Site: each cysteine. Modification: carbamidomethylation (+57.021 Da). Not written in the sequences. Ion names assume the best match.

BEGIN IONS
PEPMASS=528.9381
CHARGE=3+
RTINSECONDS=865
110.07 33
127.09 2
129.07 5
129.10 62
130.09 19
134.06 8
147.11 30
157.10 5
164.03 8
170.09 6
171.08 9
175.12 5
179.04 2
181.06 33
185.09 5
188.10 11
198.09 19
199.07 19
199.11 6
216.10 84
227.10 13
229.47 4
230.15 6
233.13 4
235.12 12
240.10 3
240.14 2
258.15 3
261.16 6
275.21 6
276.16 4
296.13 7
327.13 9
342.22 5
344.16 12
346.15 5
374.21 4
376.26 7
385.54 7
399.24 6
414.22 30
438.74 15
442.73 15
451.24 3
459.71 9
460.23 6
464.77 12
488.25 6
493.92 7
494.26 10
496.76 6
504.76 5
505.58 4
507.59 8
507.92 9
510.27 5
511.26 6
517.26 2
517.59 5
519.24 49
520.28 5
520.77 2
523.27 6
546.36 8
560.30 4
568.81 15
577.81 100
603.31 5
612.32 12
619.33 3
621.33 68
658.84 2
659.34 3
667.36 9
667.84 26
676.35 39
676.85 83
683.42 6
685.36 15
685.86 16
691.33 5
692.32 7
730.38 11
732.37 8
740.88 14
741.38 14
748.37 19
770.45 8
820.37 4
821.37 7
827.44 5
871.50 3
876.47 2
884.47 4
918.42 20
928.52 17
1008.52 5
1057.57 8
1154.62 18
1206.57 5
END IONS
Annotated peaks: 110.07 -> imm H, 129.10 -> y1-H2O, 130.09 -> y1-NH3, 147.11 -> y1, 157.10 -> internal SP-CO, 185.09 -> internal SP, 188.10 -> a2, 198.09 -> b2-H2O, 199.07 -> b2-NH3, 199.11 -> internal PE-CO, 216.10 -> b2, 227.10 -> internal PE, 230.15 -> internal TK, 275.21 -> y2, 327.13 -> b3-NH3, 342.22 -> y6^2, 344.16 -> b3, 376.26 -> y3, 464.77 -> y9^2, 520.28 -> y10-H2O^2, 546.36 -> y5, 568.81 -> y11-H2O^2, 577.81 -> y11^2, 612.32 -> y12-H2O^2, 621.33 -> y12^2, 676.35 -> y13-H2O^2, 676.85 -> y13-NH3^2, 683.42 -> y6, 685.36 -> y13^2, 685.86 -> y13^2 isotope, 740.88 -> y14-NH3^2, 741.38 -> y14-NH3^2 isotope, 770.45 -> y7, 871.50 -> y8, 928.52 -> y9, 1057.57 -> y10, 1154.62 -> y11
ID: SQQSPEGTSHGLTKK (confident)
PTMs: none
Monoisotopic mass: 1583.7903 Da
Error: +1.3 ppm
Share of listed intensity explained: 62%
Bonds covered: 12 of 14
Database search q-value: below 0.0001
Measured neutral mass: 1583.792 Da
Order taken from the database: S1-Q2, G11-L12

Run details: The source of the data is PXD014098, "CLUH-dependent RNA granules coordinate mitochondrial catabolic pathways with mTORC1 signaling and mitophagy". organism=Mus musculus. Sample details: material: primary hepatocytes; genotype: liver-specific Cluh knockout. Digested with trypsin. Acquired on Q Exactive with HCD.